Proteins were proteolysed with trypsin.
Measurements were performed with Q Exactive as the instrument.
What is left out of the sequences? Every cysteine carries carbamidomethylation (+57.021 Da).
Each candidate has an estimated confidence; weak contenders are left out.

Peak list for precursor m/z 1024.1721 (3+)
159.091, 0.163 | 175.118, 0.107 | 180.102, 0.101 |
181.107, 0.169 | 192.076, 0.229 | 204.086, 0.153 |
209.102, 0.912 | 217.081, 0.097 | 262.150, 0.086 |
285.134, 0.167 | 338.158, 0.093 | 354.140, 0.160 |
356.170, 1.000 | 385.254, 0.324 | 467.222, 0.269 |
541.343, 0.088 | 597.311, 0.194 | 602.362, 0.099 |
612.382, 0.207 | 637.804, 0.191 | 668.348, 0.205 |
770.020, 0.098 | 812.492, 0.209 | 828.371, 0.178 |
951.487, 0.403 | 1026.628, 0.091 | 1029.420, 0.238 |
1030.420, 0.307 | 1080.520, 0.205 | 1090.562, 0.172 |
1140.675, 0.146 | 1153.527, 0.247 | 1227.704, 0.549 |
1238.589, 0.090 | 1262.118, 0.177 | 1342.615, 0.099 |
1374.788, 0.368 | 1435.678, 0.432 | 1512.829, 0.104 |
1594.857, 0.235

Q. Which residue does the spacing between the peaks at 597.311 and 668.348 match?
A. The observed gap, 71.037, agrees with the residue mass of alanine (A), 71.037.

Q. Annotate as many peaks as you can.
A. 175.118 [y1], 181.107 [a2], 209.102 [b2], 285.134 [internal-HF], 338.158 [b3-H2O], 356.170 [b3], 385.254 [y3], 541.343 [y5], 597.311 [b5], 612.382 [y6], 668.348 [b6], 812.492 [y8], 828.371 [b7], 1026.628 [y10], 1140.675 [y11], 1227.704 [y12], 1374.788 [y13], 1594.857 [y15-CH4SO]

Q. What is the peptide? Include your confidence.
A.
- AHFLQACPDCLVM(ox)HFSNTITVAGVPIR (confidence 0.99)

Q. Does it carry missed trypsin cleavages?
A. Zero.

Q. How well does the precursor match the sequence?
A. The theoretical value, m/z 1024.1735, yields a relative error of -1.4 ppm.

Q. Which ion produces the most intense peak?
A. The peak at m/z 356.170 is assigned to b3, which represents the first 3 residues (AHF), charge 1+.